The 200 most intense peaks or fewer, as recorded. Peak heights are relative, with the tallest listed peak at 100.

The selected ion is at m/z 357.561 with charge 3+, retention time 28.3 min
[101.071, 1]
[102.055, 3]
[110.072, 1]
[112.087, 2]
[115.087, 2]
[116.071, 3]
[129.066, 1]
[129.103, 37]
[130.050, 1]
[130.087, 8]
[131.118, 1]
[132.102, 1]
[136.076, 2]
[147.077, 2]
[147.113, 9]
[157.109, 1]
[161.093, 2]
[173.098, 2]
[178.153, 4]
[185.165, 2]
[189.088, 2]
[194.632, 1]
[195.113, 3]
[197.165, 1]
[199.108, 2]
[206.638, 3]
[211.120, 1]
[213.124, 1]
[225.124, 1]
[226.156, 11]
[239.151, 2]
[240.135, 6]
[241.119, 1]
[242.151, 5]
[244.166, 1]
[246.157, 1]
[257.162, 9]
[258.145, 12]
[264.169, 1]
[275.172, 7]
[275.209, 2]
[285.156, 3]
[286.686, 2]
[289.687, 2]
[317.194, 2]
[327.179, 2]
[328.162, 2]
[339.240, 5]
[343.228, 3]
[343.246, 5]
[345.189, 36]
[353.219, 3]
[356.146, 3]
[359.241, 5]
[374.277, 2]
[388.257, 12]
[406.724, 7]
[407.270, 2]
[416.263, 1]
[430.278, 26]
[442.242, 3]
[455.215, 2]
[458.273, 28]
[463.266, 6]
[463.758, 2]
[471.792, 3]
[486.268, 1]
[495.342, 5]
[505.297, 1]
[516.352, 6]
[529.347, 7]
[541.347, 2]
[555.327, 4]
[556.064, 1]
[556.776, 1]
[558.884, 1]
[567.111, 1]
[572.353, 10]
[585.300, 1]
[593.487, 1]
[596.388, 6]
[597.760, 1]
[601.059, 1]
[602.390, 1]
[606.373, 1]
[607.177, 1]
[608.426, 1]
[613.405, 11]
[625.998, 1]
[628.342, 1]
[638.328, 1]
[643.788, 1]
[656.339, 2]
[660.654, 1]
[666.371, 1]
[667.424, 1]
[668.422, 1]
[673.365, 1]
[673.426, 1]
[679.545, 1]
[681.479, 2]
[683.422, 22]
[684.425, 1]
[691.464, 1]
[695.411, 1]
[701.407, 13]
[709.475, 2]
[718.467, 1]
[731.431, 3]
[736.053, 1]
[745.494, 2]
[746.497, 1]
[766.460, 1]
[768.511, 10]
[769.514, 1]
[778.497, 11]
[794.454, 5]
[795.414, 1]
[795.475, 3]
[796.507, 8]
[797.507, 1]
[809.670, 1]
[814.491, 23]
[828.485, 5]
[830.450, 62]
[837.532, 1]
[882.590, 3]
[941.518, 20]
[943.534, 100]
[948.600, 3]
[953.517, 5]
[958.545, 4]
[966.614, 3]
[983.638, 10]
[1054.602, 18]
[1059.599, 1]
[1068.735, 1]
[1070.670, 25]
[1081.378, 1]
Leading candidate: STRIPKIQK
Confidence: 99%
Other possibilities: none found
PTMs: none
Molecular formula: C47H87N15O13
Residues whose order the peaks leave open: none
Marked peaks:
  129.10 y1-H2O
  345.19 b3
  458.27 b4
  430.28 a4
  1070.67 precursor
  683.42 b6
  258.15 y2-NH3
  388.26 y3
  613.41 y5
  778.50 b7-H2O
  768.51 a7
  983.64 y8
  147.11 y1
  257.16 y2-H2O
  796.51 b7
  130.09 y1-NH3
  275.17 y2
  516.35 y4
  495.34 RIPK internal
  555.33 b5
  882.59 y7
  966.61 y8-NH3
  161.09 a2
  189.09 b2
  317.19 a3
  328.16 b3-NH3
  112.09 imm(R-NH3)
  327.18 b3-H2O
  173.10 b3(2+)
  101.07 imm(Q)
  194.63 y3(2+)
  684.43 b6 13C
  797.51 b7 13C
  769.51 a7 13C
Another precursor seems to contribute: KLPEEVVKK (3+, m/z 357.23): y2 275.21, b3 339.24, y3 374.28, y5 602.39, y6 731.43, y7 828.49

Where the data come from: Source species: Homo sapiens. Sample conditions: strain: ECN90 beta-cell line; material: pancreatic beta cells; treatment: interferon-alpha; fraction: even HPLC fractions pool. Which protease was used? None; the peptides were measured undigested. Acquired on Q Exactive HF.